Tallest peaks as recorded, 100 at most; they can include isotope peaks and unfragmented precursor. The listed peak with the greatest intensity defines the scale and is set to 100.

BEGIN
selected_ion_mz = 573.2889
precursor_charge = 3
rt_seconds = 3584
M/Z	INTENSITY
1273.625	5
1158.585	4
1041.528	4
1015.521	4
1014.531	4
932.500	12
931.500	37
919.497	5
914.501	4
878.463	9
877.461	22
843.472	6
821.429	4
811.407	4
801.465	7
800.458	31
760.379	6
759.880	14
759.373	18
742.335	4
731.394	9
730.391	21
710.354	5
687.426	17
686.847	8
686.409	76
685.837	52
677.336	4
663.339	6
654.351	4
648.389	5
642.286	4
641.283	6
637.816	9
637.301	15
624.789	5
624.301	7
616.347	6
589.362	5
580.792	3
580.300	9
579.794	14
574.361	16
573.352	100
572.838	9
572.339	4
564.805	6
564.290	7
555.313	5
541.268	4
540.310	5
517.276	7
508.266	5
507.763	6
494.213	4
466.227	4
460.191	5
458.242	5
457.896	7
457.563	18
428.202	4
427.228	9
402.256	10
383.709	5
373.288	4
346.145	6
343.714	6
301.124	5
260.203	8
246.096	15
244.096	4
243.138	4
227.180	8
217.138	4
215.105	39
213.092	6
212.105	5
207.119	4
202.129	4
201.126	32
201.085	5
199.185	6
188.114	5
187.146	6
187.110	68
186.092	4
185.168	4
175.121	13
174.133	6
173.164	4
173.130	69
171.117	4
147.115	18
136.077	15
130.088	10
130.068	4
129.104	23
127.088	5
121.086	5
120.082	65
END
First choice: SIFPDSGHFNVDNIR
Estimated probability: 0.99
Mods: none
Chemical formula: C76H112N22O24
Calculated mass: 1716.8220 Da
Intensity explained: 36%
Bond coverage: 11 of 14
Species: Homo sapiens
Residues whose order the peaks leave open: S1-I2, S6-G7, N13-I14
Peak assignments:
| m/z | ion |
|---|---|
| 173.130 | a2 |
| 120.082 | immonium F |
| 685.837 | y12 2+ |
| 201.126 | b2 |
| 877.461 | y7 |
| 730.391 | y6 |
| 759.373 | y13 2+ |
| 637.301 | y11 2+ |
| 759.880 | y13 2+ M+1 |
| 579.794 | y10 2+ |
| 175.121 | y1 |
| 402.256 | y3 |
| 878.463 | y7 M+1 |
| 731.394 | y6 M+1 |
| 427.228 | b4-H2O |
| 580.300 | y10 2+ M+1 |
| 517.276 | y4 |
| 616.347 | y5 |
| 507.763 | y8 2+ |
| 174.133 | a2 M+1 |
| 760.379 | y13 2+ M+2 |
| 1273.625 | y11 |
| 508.266 | y8 2+ M+1 |
| 121.086 | immonium F M+1 |
| 1014.531 | y8 |
| 1158.585 | y10 |
| 202.129 | b2 M+1 |

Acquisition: Sampled organism(s): Homo sapiens. Conditions of this sample: strain: HK-2; material: cells. Enzyme used for proteolysis: trypsin. Fragmentation was carried out by HCD, with Q Exactive as the instrument.